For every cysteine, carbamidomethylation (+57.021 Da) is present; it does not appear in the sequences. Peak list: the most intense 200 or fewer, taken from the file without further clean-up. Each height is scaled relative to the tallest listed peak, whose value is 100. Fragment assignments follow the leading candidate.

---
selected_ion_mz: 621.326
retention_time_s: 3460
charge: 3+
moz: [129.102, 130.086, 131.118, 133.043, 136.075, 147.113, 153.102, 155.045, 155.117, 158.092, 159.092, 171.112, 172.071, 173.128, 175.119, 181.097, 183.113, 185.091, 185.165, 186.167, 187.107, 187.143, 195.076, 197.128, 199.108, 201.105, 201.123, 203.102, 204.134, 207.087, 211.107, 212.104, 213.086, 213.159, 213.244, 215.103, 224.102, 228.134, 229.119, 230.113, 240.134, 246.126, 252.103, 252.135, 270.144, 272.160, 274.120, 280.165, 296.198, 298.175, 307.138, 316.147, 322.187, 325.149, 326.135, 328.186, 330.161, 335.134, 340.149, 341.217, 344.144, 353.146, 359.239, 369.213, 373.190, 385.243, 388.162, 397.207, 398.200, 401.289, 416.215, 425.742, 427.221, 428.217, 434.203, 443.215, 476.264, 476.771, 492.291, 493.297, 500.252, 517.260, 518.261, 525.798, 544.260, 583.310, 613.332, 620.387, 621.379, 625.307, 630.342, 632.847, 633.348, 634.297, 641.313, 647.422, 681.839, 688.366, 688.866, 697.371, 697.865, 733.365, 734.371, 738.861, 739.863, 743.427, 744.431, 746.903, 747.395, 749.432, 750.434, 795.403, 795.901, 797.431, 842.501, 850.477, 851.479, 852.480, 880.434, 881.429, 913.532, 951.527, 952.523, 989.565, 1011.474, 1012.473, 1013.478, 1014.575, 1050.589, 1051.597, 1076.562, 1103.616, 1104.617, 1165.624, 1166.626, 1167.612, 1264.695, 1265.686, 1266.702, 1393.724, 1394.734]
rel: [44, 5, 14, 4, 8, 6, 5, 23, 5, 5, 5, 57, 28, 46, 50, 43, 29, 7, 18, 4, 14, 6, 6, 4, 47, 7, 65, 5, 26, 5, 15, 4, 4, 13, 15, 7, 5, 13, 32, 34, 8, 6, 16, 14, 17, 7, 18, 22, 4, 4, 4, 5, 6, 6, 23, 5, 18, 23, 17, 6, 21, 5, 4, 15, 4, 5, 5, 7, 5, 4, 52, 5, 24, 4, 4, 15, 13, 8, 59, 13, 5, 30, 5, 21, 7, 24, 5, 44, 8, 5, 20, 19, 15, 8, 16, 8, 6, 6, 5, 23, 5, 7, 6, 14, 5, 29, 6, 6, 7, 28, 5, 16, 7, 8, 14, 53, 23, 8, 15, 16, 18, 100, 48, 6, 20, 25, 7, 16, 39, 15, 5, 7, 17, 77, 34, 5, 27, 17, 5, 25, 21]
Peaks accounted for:
  175.119 y_1
  322.187 y_2
  492.291 y_4
  749.432 y_6
  850.477 y_7
  425.742 y_7 2+
  951.527 y_8
  476.264 y_8 2+
  1050.589 y_9
  525.798 y_9 2+
  1165.624 y_10
  583.310 y_10 2+
  1264.695 y_11
  632.847 y_11 2+
  1393.724 y_12
  697.371 y_12 2+
  746.903 y_13 2+
  797.431 y_14 2+
  172.071 b_2
  158.092 y_1-NH3
  688.366 y_12-H2O 2+
  155.045 b_2-NH3
  252.103 b_3-NH3
  353.146 b_4-NH3
  280.165 internal-PTV-H2O
  298.175 internal-PTV
  316.147 internal-DVT
  326.135 internal-EVD-H2O
  328.186 internal-VEV
  344.144 internal-EVD
  416.215 internal-TEKG
  427.221 internal-PTVE
  443.215 internal-VEVD
  641.313 internal-PTVEVD
  493.297 y_4 isotope
  633.348 y_11 2+ isotope
  688.866 y_12-H2O 2+ isotope
  750.434 y_6 isotope
  851.479 y_7 isotope
  852.480 y_7 2nd isotope
  952.523 y_8 isotope
  1051.597 y_9 isotope
  1166.626 y_10 isotope
  1394.734 y_12 isotope
Match: GNPTVEVDVTTEKGLFR (confidence 99%)
PTMs: none
Chemical formula: C81H132N22O28
Calculated mass: 1860.9581 Da
Matched intensity: 45%
From protein: Enolase (DPMN_159151, A0A9D4IQG2)
Position in protein: 16-32
Species: Dreissena polymorpha
Observed mass: 1860.956 Da

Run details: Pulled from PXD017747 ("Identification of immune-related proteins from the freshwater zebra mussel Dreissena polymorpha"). The sample was sourced from Dreissena polymorpha. Hemolymph centrifuged into hemocytes (Tri-reagent extraction) and plasma (acetone precipitation); short SDS-PAGE migration, single band, trypsin digestion; nanoLC C18 90 min gradient, Q Exactive HF data-dependent Top20, spectral counting. Proteolytic enzyme: trypsin. Note that the instrument was Q Exactive HF.